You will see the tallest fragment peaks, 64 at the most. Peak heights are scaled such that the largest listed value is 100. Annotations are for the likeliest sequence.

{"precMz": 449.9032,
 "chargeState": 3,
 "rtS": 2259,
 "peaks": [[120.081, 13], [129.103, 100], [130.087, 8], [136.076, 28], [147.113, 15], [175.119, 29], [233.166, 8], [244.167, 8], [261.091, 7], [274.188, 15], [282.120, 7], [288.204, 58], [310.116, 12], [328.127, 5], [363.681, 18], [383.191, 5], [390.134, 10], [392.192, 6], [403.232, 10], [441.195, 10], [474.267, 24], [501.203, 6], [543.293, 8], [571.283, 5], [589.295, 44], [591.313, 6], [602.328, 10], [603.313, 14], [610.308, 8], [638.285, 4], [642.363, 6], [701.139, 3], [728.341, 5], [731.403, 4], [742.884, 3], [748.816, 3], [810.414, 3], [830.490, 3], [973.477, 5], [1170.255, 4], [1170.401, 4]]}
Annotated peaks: 175.119 -> y1 +R | 288.204 -> y2 +I | 403.232 -> y3 +N(+0.98) | 474.267 -> y4 +A | 603.313 -> y5 +E | 731.403 -> y6 +K | 830.490 -> y7 +V | 610.308 -> y10++ +MEE | 501.203 -> b4-NH3 | 390.134 -> int(MEE)
What it could be: {"KMEEVKEAN(+0.98)IR": 0.99}
Formula: C56H98N16O20S; Mass error: +1.0 ppm; Intensity explained: 31%; Protein match: Poly [ADP-ribose] polymerase 1 (PARP1, P09874); Residues: 442-452; Taxon: Homo sapiens

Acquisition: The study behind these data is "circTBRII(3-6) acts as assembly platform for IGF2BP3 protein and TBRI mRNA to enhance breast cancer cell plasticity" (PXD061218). Organism of origin: Homo sapiens. Sample details: strain: MDA-MB-231; material: cell lysate; extract: RNA pull-down with biotinylated antisense probe, on-bead tryptic digest. Proteolysis: trypsin. Which instrument and fragmentation? Orbitrap Exploris 480 and HCD.